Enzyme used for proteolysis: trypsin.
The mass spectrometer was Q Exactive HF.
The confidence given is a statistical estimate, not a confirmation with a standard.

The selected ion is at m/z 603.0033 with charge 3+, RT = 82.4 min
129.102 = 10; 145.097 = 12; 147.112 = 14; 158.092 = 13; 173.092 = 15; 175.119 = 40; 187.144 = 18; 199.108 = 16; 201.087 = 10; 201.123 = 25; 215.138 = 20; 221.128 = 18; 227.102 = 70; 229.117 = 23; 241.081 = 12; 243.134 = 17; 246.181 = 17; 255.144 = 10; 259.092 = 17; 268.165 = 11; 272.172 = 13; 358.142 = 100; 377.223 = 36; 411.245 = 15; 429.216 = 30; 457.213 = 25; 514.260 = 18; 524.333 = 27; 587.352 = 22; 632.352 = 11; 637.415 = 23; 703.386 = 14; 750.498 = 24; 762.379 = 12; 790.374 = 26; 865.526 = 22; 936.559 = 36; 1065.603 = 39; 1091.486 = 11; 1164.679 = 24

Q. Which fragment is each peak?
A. y1 175.12; y3 411.25; y4 524.33; y5 637.42; y6 750.50; y7 865.53; y8 936.56; y9 1065.60; y10 1164.68; b2 173.09; y1-NH3 158.09; b3-H2O 268.17; a2 145.10

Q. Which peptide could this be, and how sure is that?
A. ATLEEVVEADLILHVR
How sure: secure

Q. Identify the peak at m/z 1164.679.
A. mz=1164.679; ion=y10; description=the last 10 residues (VEADLILHVR), charge 1+

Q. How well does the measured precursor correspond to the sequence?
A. The expected m/z is 603.0035, making the error -0.4 ppm.

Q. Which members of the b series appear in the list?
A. b2.